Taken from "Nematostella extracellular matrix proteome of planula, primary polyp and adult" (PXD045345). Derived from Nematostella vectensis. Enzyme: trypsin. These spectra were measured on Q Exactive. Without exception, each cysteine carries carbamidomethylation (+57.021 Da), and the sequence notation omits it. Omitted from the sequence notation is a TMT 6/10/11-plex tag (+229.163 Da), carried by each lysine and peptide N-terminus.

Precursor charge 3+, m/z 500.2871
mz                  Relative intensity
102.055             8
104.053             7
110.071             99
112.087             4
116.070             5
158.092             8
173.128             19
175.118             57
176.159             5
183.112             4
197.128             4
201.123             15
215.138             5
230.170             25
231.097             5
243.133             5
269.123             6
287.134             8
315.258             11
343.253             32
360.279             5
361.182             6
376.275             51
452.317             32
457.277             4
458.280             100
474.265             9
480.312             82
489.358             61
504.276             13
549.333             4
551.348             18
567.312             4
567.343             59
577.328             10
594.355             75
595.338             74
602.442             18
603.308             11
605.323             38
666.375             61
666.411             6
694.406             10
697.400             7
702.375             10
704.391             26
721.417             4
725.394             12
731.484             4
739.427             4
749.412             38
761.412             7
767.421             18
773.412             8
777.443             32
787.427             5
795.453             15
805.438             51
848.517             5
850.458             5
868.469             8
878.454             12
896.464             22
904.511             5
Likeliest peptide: LDHVTVTSLER
Probability: 0.99
Calculated monoisotopic mass: 1497.8354 Da; Precursor error: +2.7 ppm; Intensity explained: 54%; Bonds covered: 8 of 10; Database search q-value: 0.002; Neutral mass: 1497.839 Da
Marked peaks: imm E = 102.055, imm H = 110.071, imm R-NH3 = 112.087, y1-NH3+ = 158.092, int VT-CO = 173.128, y1+ = 175.118, int VT-H2O = 183.112, int VT = 201.123, int LE-CO = 215.138, cleaved tag = 230.170, int LE = 243.133, y2-NH3+ = 287.134, a1+ = 315.258, b1+ = 343.253, b2+ = 458.280, y4+ = 504.276, a3+ = 567.343, b3-H2O+ = 577.328, b3+ = 595.338, y5+ = 605.323, a4+ = 666.411, b4+ = 694.406, y6+ = 704.391, b5-H2O+ = 777.443, y7-H2O+ = 787.427, b5+ = 795.453, y7+ = 805.438, y8+ = 904.511